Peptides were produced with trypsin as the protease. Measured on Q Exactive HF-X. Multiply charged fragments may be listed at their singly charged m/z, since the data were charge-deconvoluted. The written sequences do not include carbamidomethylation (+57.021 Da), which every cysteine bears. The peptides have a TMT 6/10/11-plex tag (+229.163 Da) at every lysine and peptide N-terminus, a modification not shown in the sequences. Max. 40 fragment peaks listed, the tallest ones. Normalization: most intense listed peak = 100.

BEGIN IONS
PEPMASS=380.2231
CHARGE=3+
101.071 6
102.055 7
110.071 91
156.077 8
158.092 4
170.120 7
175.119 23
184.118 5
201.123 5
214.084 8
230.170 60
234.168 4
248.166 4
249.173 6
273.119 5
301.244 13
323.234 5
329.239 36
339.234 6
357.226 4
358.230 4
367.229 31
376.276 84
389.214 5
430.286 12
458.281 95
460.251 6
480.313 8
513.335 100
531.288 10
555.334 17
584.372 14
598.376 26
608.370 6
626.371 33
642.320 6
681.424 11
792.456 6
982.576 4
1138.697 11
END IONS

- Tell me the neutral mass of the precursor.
  First m/z − 1.00728, then × 3: 1137.647 Da.

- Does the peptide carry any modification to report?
  Negative.

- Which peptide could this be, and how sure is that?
  HLQAAVDR - 99%

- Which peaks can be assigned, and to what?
  - imm(Q), 101.071
- imm(H), 110.071
- y1-NH3, 158.092
- y1, 175.119
- b1++, 184.118
- whole tag, 230.170
- y2-NH3, 273.119
- a1, 339.234
- b1, 367.229
- y3, 389.214
- y4, 460.251
- b2, 480.313
- y5, 531.288
- b3, 608.370
- y6-NH3, 642.320

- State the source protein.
  Protein bicaudal D homolog 2 (BICD2, Q8TD16), residues 640 to 647.

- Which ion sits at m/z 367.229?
  At m/z 367.229 the ion is b1, which denotes the first residue (H), charge 1+.

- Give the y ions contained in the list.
  y1, y3, y4 and y5.

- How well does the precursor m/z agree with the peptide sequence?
  The error is +1.5 ppm, given a calculated m/z of 380.2225.